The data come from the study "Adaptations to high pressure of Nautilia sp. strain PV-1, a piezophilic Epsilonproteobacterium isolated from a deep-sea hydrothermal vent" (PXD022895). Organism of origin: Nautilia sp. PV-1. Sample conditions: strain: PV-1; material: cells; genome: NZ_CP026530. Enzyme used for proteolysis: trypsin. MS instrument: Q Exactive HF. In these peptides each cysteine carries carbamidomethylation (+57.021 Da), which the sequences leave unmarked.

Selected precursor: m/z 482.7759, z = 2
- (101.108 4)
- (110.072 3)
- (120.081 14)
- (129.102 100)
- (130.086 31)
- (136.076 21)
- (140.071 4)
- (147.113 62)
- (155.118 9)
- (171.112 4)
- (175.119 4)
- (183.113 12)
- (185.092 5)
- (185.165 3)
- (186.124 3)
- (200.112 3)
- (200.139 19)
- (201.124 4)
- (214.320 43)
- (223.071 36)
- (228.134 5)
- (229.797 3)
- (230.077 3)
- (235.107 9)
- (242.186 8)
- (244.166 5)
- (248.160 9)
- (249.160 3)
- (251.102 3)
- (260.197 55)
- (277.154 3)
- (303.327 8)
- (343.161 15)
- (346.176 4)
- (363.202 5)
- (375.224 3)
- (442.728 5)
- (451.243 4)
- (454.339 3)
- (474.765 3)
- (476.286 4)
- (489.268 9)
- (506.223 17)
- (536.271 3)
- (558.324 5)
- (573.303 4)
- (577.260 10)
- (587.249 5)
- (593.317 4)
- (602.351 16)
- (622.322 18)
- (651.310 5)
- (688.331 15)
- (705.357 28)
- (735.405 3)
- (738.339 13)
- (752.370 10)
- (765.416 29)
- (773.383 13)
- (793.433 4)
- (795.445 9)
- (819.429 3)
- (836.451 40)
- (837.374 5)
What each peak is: 101.11 [a1] | 129.10 [y1-H2O] | 130.09 [y1-NH3] | 136.08 [imm. Y] | 147.11 [y1] | 183.11 [b2-NH3] | 200.14 [b2] | 228.13 [int LN] | 230.08 [int ND] | 235.11 [int AY] | 242.19 [y2-H2O] | 249.16 [int YL-CO] | 260.20 [y2] | 277.15 [int YL] | 343.16 [int LND] | 346.18 [b3-NH3] | 363.20 [b3] | 375.22 [y3] | 476.29 [b4] | 489.27 [y4] | 506.22 [int YLND] | 573.30 [b5-NH3] | 602.35 [y5] | 688.33 [b6-NH3] | 705.36 [b6] | 765.42 [y6] | 819.43 [y7-NH3] | 836.45 [y7]
Hits:
1. KAYLNDIK [99%]
Mods: none
Formula: C44H73N11O13
Theoretical neutral mass: 963.5389 Da
Mass error: -1.7 ppm
Intensity explained: 65%
Bonds covered: 7 of 7
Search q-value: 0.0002
Source protein: 30S ribosomal protein S1 (NAMH_0911, B9L9K6)
Residues: 68-75
Measured neutral mass: 963.537 Da
Stretches of unproven order: none